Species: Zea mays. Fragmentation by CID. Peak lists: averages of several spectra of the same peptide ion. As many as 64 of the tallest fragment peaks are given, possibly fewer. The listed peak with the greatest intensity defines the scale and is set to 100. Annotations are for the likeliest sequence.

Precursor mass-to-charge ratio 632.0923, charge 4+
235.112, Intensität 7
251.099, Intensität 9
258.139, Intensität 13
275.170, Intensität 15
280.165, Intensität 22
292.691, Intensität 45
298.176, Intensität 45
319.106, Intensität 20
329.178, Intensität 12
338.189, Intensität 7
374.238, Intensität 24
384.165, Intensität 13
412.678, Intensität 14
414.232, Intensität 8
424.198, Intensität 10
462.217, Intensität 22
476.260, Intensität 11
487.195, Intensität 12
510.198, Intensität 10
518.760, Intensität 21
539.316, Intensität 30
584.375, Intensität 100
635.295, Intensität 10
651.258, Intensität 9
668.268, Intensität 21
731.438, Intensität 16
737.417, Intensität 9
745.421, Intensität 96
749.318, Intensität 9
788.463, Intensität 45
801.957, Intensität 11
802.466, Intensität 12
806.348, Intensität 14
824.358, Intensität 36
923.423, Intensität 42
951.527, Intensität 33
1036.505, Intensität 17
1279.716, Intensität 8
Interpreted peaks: 275.170 y2, 374.238 y3, 584.375 y5, 292.691 y5²⁺, 731.438 y6, 788.463 y7, 951.527 y8, 476.260 y8²⁺, 745.421 y13²⁺, 801.957 y14²⁺, 251.099 b2, 510.198 b4, 668.268 b6, 824.358 b8, 923.423 b9, 1036.505 b10, 749.318 b7-H2O, 806.348 b8-H2O, 258.139 int(SAV), 280.165 int(PLS-H2O), 298.176 int(PLS), 319.106 int(C(cam)SA), 329.178 int(SLQ), 539.316 int(PLSLQ), 802.466 y14²⁺ isotope
Match: YSVC(cam)SAVGVLPLSLQYGFPIVQK (confident)
Elemental formula: C118H185N27O32S
Calculated mass: 2524.3400 Da
Explained intensity: 82%
Bonds covered: 12 of 22
Source protein: Glucose-6-phosphate isomerase, cytosolic (PHI1, P49105)
Protein's organism: Zea mays
Order not fixed by the main ion series: Y1-S2, V3-C4, S5-A6, V7-G8, P11-Q15, P19-I20, Q22-K23